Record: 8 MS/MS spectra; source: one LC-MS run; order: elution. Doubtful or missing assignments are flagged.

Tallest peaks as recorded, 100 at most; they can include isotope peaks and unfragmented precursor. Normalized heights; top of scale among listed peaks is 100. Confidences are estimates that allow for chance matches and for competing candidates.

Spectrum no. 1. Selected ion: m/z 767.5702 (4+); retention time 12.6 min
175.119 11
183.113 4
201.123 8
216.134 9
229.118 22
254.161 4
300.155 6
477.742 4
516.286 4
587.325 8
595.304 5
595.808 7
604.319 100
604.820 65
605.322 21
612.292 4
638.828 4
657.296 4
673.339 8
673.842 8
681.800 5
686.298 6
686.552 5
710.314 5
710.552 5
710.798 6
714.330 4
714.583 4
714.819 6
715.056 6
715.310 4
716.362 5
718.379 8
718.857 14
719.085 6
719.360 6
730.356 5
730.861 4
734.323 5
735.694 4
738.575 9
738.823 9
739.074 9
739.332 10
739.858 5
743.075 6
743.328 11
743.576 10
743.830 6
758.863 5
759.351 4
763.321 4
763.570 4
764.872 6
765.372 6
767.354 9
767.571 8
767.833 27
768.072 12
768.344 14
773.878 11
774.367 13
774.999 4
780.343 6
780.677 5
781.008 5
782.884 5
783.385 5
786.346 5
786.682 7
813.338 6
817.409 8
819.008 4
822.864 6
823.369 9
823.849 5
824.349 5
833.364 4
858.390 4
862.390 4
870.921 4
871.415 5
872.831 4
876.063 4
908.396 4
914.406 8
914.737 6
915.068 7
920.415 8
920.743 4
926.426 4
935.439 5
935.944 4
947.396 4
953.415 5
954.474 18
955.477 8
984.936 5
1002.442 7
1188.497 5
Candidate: IDASKNEEDEGHS[+79.9663]NSS[+79.9663]PRHTEAAAAQR
Assignment confidence: 70%
Not ruled out: IDASKNEEDEGHSNS[+79.9663]S[+79.9663]PRHTEAAAAQR (25%)
Localization is not certain.
Annotated peaks for the first candidate: 175.119 = y1, 201.123 = a2, 229.118 = b2, 300.155 = b3, 477.742 = y9²⁺, 516.286 = y5, 587.325 = y6, 595.304 = y11-H2O²⁺, 595.808 = y11-NH3²⁺, 604.319 = y11²⁺, 604.820 = y11²⁺ iso1, 605.322 = y11²⁺ iso2, 612.292 = b6-NH3, 638.828 = y12-H3PO4²⁺, 716.362 = y7, 743.075 = p-H3PO4⁴⁺, 743.328 = p-H3PO4⁴⁺ iso1, 743.576 = p-H3PO4⁴⁺ iso2, 743.830 = p-H3PO4⁴⁺ iso3, 763.321 = p-NH3⁴⁺, 763.570 = p-NH3⁴⁺ iso1, 767.571 = p⁴⁺, 817.409 = y8, 822.864 = y15-H3PO4²⁺, 823.369 = y15-H3PO4²⁺ iso1, 954.474 = y9, 955.477 = y9 iso1, 1002.442 = b9, 1188.497 = b11

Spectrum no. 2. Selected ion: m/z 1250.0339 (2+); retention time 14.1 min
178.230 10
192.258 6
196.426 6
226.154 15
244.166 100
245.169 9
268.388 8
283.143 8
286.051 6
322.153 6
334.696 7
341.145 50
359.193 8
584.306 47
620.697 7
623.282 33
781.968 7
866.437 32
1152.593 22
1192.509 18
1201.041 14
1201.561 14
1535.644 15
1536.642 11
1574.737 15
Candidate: SAQDGNNAS[+79.9663]PSHTASQPNAPQDPK
Assignment confidence: 35%
Not ruled out: S[+79.9663]AQDGNNASPSHTASQPNAPQDPK (20%)
Localization is not certain.
Annotated peaks for the first candidate: 226.154 = y2-H2O, 244.166 = y2, 245.169 = y2 iso1, 322.153 = internal PSH, 341.145 = internal PQD, 359.193 = y3, 584.306 = y5, 623.282 = internal PNAPQD, 866.437 = y8, 1201.041 = p-H3PO4²⁺, 1535.644 = b16-H3PO4, 1536.642 = b16-H3PO4 iso1

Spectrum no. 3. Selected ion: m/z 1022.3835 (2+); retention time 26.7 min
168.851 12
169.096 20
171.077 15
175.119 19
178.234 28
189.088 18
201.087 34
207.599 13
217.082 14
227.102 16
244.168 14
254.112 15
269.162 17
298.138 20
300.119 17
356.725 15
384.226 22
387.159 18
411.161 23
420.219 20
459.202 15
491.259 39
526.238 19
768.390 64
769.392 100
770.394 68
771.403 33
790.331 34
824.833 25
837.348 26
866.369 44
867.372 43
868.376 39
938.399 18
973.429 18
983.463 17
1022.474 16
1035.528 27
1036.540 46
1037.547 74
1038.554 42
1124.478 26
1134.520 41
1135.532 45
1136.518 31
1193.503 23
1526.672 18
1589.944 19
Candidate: AKS[+79.9663]PSSDS[+79.9663]WTC[+57.0215]ADASTGR
Assignment confidence: 75%
Not ruled out: AKS[+79.9663]PSS[+79.9663]DSWTC[+57.0215]ADASTGR (5%)
Localization is not certain.
Annotated peaks for the first candidate: 175.119 = y1, 269.162 = b3-H3PO4, 420.219 = y4, 491.259 = y5, 790.331 = y15-H3PO4²⁺, 837.348 = y8, 938.399 = y9, 1124.478 = y10, 1193.503 = y11-H3PO4

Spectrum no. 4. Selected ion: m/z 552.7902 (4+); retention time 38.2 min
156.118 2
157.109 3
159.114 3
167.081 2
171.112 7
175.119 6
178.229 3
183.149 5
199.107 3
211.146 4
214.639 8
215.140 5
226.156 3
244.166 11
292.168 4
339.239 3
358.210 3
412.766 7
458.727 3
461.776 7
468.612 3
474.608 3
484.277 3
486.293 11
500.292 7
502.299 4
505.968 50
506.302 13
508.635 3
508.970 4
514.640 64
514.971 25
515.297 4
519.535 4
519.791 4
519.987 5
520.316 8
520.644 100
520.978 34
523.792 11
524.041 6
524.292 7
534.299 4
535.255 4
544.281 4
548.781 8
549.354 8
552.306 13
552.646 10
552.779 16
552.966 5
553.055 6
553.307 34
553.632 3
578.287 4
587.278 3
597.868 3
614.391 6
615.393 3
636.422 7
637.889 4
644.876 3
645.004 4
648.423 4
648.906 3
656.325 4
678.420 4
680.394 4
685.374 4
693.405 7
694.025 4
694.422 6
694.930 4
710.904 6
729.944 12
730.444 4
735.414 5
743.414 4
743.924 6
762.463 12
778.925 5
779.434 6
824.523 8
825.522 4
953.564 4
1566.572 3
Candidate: KNYKSS[+79.9663]PEIQEPIKPLEK
Assignment confidence: 65%
Not ruled out: KNYKS[+79.9663]SPEIQEPIKPLEK (20%)
Localization is not certain.
Annotated peaks for the first candidate: 412.766 = y7²⁺, 458.727 = b8-H3PO4²⁺, 486.293 = y4, 534.299 = b4, 597.868 = y10²⁺, 614.391 = y5, 615.393 = y5 iso1, 645.004 = b16³⁺, 694.025 = y17³⁺, 710.904 = y12²⁺, 824.523 = y7, 825.522 = y7 iso1, 953.564 = y8

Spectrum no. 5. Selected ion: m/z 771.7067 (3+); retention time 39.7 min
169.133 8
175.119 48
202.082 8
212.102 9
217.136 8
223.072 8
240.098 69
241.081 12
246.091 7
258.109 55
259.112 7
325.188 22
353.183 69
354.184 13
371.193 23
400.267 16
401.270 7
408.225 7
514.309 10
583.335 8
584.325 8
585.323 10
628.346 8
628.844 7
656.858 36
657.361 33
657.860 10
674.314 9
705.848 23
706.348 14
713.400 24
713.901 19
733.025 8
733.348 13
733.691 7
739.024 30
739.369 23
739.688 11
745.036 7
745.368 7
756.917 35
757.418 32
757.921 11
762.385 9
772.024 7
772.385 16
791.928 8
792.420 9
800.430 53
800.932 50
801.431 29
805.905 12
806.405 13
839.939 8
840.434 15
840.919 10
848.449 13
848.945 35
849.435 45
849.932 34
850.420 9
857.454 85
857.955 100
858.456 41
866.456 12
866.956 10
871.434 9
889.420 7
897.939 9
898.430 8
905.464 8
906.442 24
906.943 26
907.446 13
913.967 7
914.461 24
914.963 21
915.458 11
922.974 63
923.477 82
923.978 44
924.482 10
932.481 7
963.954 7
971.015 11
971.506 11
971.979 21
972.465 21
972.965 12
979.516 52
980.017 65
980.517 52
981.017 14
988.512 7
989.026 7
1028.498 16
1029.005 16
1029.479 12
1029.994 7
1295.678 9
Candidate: EQLMNSSLGSGTASLRS[+79.9663]NPKR
Assignment confidence: 55%
Not ruled out: EQLMNSSLGS[+79.9663]GTASLRSNPKR (25%); EQLMNSSLGSGTAS[+79.9663]LRSNPKR (10%); EQLMNSSLGSGT[+79.9663]ASLRSNPKR (5%)
Localization is not certain.
Annotated peaks for the first candidate: 175.119 = y1, 202.082 = internal NS, 212.102 = internal NP, 240.098 = b2-H2O, 241.081 = b2-NH3, 246.091 = internal MN, 258.109 = b2, 259.112 = b2 iso1, 353.183 = b3-H2O, 354.184 = b3-H2O iso1, 371.193 = b3, 400.267 = y3, 401.270 = y3 iso1, 514.309 = y4, 583.335 = y5-H3PO4, 628.346 = y12-H3PO4²⁺, 628.844 = y12-H3PO4²⁺ iso1, 656.858 = y13-H3PO4²⁺, 657.361 = y13-H3PO4²⁺ iso1, 657.860 = y13-H3PO4²⁺ iso2, 705.848 = y13²⁺, 706.348 = y13²⁺ iso1, 713.400 = y14-H3PO4²⁺, 713.901 = y14-H3PO4²⁺ iso1, 756.917 = y15-H3PO4²⁺, 757.418 = y15-H3PO4²⁺ iso1, 757.921 = y15-H3PO4²⁺ iso2, 762.385 = y14²⁺, 800.430 = y16-H3PO4²⁺, 800.932 = y16-H3PO4²⁺ iso1, 801.431 = y16-H3PO4²⁺ iso2, 805.905 = y15²⁺, 806.405 = y15²⁺ iso1, 857.454 = y17-H3PO4²⁺, 857.955 = y17-H3PO4²⁺ iso1, 858.456 = y17-H3PO4²⁺ iso2, 897.939 = y17-NH3²⁺, 906.442 = y17²⁺, 906.943 = y17²⁺ iso1, 907.446 = y17²⁺ iso2, 922.974 = y18-H3PO4²⁺, 923.477 = y18-H3PO4²⁺ iso1, 923.978 = y18-H3PO4²⁺ iso2, 924.482 = y18-H3PO4²⁺ iso3, 932.481 = y7-H2O, 979.516 = y19-H3PO4²⁺, 980.017 = y19-H3PO4²⁺ iso1, 980.517 = y19-H3PO4²⁺ iso2, 981.017 = y19-H3PO4²⁺ iso3, 1028.498 = y19²⁺, 1029.005 = y19²⁺ iso1, 1029.479 = b10-H2O

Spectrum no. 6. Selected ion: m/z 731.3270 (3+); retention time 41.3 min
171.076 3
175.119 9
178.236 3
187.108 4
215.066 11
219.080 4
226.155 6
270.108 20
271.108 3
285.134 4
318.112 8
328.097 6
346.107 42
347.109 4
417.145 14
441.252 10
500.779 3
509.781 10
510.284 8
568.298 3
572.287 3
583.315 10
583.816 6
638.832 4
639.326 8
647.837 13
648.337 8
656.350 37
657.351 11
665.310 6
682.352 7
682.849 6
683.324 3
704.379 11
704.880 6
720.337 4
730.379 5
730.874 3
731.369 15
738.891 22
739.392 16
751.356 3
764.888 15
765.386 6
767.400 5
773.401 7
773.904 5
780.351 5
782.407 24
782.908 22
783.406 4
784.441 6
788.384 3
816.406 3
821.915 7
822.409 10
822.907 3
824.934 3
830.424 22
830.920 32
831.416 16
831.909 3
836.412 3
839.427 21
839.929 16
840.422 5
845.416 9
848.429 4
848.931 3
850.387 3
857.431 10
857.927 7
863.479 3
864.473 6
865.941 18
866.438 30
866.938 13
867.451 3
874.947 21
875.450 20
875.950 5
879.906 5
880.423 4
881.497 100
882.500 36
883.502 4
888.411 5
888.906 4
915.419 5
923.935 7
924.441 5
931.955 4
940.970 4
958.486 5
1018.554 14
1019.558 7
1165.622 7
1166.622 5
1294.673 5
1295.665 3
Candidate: [+42.0106]-GDMANSS[+79.9663]IEFHPKPQQQR
Assignment confidence: 95%
Modified residues: acetylation on the N-terminus and phosphorylation on S7
Explained intensity: 63%
Annotated peaks: 175.119 = y1, 215.066 = b2, 226.155 = internal PK, 285.134 = internal FH, 318.112 = a3, 328.097 = b3-H2O, 346.107 = b3, 347.109 = b3 iso1, 417.145 = b4, 441.252 = y7²⁺, 509.781 = y8²⁺, 510.284 = internal FHPK, 583.315 = y9²⁺, 583.816 = y9²⁺ iso1, 638.832 = y10-H2O²⁺, 639.326 = y5-NH3, 647.837 = y10²⁺, 648.337 = y10²⁺ iso1, 656.350 = y5, 657.351 = y5 iso1, 704.379 = y11²⁺, 704.880 = y11²⁺ iso1, 738.891 = y12-H3PO4²⁺, 739.392 = y12-H3PO4²⁺ iso1, 782.407 = y13-H3PO4²⁺, 782.908 = y13-H3PO4²⁺ iso1, 783.406 = y13-H3PO4²⁺ iso2, 784.441 = y6, 839.427 = y14-H3PO4²⁺, 839.929 = y14-H3PO4²⁺ iso1, 864.473 = y7-NH3, 874.947 = y15-H3PO4²⁺, 875.450 = y15-H3PO4²⁺ iso1, 875.950 = y15-H3PO4²⁺ iso2, 879.906 = y14-NH3²⁺, 881.497 = y7, 882.500 = y7 iso1, 883.502 = y7 iso2, 888.411 = y14²⁺, 888.906 = y14²⁺ iso1, 915.419 = y15-NH3²⁺, 923.935 = y15²⁺, 924.441 = y15²⁺ iso1, 1018.554 = y8, 1019.558 = y8 iso1, 1165.622 = y9, 1166.622 = y9 iso1, 1294.673 = y10

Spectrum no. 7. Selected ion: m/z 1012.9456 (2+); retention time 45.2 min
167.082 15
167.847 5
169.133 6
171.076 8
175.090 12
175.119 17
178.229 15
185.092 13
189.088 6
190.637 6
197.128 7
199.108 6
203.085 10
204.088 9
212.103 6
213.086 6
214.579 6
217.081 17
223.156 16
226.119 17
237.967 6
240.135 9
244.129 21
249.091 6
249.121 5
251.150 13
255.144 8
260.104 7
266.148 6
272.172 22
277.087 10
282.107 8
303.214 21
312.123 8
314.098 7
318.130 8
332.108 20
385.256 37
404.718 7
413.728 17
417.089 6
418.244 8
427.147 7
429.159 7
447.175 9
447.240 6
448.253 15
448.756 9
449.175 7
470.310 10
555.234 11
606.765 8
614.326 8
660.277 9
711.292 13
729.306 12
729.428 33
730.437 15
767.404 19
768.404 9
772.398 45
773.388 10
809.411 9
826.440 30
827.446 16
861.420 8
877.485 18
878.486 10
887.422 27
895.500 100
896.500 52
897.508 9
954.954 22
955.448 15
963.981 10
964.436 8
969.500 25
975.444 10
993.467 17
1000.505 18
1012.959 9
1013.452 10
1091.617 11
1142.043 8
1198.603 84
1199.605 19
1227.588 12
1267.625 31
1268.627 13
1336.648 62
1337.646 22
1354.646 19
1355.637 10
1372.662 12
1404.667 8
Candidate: [+42.0106]-ATDDKSS[+79.9663]PTLDSANDLPR
Assignment confidence: 95%
Modified residues: acetylation on the N-terminus and phosphorylation on S7
Explained intensity: 29%
Annotated peaks: 175.119 = y1, 255.144 = y2-NH3, 272.172 = y2, 312.123 = b3-H2O, 314.098 = internal TDD-H2O, 332.108 = internal TDD, 385.256 = y3, 427.147 = b4-H2O, 555.234 = b5-H2O, 614.326 = y5, 660.277 = b6, 729.306 = b7-H3PO4, 772.398 = y7, 887.422 = y8, 1000.505 = y9, 1198.603 = y11, 1199.605 = y11 iso1, 1267.625 = y12-H3PO4, 1268.627 = y12-H3PO4 iso1, 1354.646 = y13-H3PO4

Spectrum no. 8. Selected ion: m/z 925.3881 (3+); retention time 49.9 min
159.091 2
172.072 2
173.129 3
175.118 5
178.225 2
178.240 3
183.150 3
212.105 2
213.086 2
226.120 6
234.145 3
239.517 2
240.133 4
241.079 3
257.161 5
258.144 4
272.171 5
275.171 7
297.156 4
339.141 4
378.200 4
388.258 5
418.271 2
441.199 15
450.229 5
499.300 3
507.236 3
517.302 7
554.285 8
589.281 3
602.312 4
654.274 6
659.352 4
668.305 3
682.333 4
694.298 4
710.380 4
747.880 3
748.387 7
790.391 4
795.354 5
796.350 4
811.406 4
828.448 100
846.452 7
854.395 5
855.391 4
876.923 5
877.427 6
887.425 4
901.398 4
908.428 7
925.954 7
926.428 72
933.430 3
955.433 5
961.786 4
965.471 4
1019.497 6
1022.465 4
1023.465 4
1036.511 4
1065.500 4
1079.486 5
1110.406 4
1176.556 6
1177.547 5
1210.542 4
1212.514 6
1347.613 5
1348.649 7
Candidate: S[+79.9663]LSC[+57.0215]HSVGSMDSVGGGPGGGLTEDSSTR
Assignment confidence: 40%
Not ruled out: SLSC[+57.0215]HS[+79.9663]VGSMDSVGGGPGGGLTEDSSTR (15%); SLSC[+57.0215]HSVGSMDS[+79.9663]VGGGPGGGLTEDSSTR (15%); SLS[+79.9663]C[+57.0215]HSVGSMDSVGGGPGGGLTEDSSTR (10%)
Localization is not certain.
Annotated peaks for the first candidate: 175.118 = y1, 339.141 = y6-NH3²⁺, 450.229 = y4, 654.274 = b6-H3PO4, 694.298 = y6, 795.354 = y7, 908.428 = y8, 965.471 = y9, 1022.465 = y10, 1023.465 = y10 iso1, 1079.486 = y11, 1176.556 = y12, 1347.613 = y15

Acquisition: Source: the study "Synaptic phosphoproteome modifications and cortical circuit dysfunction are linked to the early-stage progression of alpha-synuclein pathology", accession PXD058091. The origin of the sample is Mus musculus. Experimental condition: strain: C57; material: sensorimotor cortex homogenate; treatment: monomeric alpha-synuclein (control); time: 3 months post-injection; extract: phosphopeptide enrichment (PolyMAC). Digestion of the proteins employed trypsin. Fragmentation by HCD; spectra measured on Orbitrap Fusion Lumos.